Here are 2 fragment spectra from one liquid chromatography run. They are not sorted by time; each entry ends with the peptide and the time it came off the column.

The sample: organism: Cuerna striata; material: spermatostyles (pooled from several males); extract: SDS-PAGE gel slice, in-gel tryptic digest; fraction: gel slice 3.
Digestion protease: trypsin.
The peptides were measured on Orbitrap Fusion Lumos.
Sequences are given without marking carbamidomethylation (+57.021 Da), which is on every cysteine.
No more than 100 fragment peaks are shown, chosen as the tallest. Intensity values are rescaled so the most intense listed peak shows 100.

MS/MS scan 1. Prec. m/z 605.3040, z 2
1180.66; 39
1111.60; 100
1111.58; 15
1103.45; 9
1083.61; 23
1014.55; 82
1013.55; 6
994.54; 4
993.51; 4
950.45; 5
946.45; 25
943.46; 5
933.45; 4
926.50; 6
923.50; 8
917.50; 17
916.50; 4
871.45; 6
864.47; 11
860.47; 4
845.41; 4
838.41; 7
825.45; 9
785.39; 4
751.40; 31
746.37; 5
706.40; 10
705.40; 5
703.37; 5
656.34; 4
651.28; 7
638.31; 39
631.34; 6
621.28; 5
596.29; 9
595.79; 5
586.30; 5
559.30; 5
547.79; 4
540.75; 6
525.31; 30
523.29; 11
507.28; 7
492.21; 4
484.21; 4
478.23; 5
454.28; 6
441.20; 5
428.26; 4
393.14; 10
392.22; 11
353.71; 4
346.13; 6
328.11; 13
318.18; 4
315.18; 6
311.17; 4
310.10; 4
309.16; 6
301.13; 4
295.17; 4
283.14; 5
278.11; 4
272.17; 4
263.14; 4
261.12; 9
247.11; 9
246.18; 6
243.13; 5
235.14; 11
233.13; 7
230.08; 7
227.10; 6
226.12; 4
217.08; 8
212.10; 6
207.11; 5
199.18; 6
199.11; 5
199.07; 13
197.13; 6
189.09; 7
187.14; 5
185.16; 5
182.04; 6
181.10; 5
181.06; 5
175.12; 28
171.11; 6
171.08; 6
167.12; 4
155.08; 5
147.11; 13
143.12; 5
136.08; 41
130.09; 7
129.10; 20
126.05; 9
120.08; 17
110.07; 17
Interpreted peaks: 147.11 (y1), 246.18 (y2), 523.29 (y4), 638.31 (y5), 751.40 (y6), 217.08 (b2), 346.13 (b3), 129.10 (y1-H2O), 130.09 (y1-NH3), 392.22 (y3-NH3), 621.28 (y5-NH3), 199.07 (b2-H2O), 328.11 (b3-H2O), 441.20 (b4-H2O), 189.09 (a2), 596.29 (parent-H2O^2), 393.14 (internal N[Deamidated]NY), 492.21 (internal N[Deamidated]NYV), 136.08 (imm Y)
What it could be:
1. ESELLN[Deamidated]NYVK (confidence 95%)
Elution time: 60.3 minutes

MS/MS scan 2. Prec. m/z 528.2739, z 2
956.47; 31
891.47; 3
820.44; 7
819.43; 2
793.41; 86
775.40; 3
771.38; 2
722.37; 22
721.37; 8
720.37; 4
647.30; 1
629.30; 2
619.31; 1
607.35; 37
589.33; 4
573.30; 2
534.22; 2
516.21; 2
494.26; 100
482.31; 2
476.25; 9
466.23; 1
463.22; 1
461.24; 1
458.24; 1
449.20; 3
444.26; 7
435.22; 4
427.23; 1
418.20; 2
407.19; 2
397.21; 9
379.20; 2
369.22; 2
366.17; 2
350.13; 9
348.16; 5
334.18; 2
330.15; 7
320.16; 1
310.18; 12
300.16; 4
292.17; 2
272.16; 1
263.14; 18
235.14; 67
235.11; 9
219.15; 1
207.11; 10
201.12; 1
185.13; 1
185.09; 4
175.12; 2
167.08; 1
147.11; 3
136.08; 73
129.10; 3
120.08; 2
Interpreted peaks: 147.11 (y1), 310.18 (y2), 397.21 (y3), 494.26 (y4), 607.35 (y5), 722.37 (y6), 793.41 (y7), 956.47 (y8), 263.14 (b2), 334.18 (b3), 449.20 (b4), 129.10 (y1-H2O), 292.17 (y2-H2O), 379.20 (y3-H2O), 476.25 (y4-H2O), 589.33 (y5-H2O), 775.40 (y7-H2O), 235.14 (a2), 167.08 (internal PS-H2O), 185.09 (internal PS), 207.11 (internal YA-CO), 235.11 (internal YA), 300.16 (internal ADI), 330.15 (internal PSY-H2O), 348.16 (internal PSY), 350.13 (internal YAD), 461.24 (internal IPSY), 463.22 (internal YADI), 136.08 (imm Y)
What it could be:
1. VYADIPSYK (confidence 99%)
Elution time: 58.4 minutes